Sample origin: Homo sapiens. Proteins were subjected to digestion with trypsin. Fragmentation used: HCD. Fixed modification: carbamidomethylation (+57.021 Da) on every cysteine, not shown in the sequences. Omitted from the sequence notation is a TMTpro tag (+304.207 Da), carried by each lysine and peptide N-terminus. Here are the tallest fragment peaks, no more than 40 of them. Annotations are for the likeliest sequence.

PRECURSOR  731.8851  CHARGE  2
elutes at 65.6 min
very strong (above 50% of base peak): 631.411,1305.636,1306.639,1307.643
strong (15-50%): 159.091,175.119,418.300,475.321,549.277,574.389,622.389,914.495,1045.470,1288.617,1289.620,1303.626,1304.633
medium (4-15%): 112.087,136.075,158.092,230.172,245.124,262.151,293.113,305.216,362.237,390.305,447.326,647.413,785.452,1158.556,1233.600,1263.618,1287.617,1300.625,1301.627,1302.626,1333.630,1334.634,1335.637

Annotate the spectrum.
  175.119 y1
  262.151 y2
  549.277 y4
  1045.470 y8
  418.300 b1
  475.321 b2
  622.389 b3
  785.452 b4
  914.495 b5
  158.092 y1-NH3
  245.124 y2-NH3
  390.305 a1
  447.326 a2
  112.087 imm(R-NH3)
  136.075 imm(Y)
  159.091 imm(W)
  305.216 intact tag

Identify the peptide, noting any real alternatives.
LGFYEWTSR, 99%